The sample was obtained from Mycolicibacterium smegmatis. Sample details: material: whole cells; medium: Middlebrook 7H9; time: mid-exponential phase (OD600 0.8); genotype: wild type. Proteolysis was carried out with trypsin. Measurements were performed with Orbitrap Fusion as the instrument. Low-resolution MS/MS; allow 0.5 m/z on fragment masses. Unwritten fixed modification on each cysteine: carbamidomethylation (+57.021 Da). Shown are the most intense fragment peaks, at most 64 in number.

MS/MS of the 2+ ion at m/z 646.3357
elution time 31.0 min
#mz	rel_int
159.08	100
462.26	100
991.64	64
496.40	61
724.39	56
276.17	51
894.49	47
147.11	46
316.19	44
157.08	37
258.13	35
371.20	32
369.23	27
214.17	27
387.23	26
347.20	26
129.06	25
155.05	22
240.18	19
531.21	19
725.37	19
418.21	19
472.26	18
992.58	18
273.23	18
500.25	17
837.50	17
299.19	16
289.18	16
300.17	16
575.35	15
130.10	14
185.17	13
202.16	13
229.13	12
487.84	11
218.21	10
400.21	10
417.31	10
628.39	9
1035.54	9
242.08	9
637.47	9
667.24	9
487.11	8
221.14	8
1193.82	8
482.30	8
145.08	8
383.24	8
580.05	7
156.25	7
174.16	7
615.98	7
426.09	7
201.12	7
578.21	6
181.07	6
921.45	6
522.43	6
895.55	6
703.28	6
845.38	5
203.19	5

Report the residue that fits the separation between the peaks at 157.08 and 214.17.
They sit 57.09 apart, and that matches glycine (G) (residue mass 57.02).

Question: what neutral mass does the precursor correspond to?
Mass (neutral) 1290.657 Da, computed as (m/z − 1.00728) × 2.

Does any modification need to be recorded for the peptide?
None to report.

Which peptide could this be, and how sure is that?
VGGSPGIGSYQAAK
Est. probability: 99%

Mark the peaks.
{"147.11": "y1", "218.21": "y2", "289.18": "y3", "417.31": "y4", "667.24": "y6", "724.39": "y7", "837.50": "y8", "894.49": "y9", "991.64": "y10", "496.40": "y10(2+)", "157.08": "b2", "214.17": "b3", "201.12": "y2-NH3", "400.21": "y4-NH3", "273.23": "a4", "129.06": "a2 or y1-H2O", "637.47": "precursor-H2O(2+)", "725.37": "y7 iso1", "895.55": "y9 iso1", "992.58": "y10 iso1"}

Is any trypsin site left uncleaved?
No, none.

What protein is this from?
Short-chain dehydrogenase/reductase SDR (MSMEI_3216, I7GAX5), residues 143 to 156.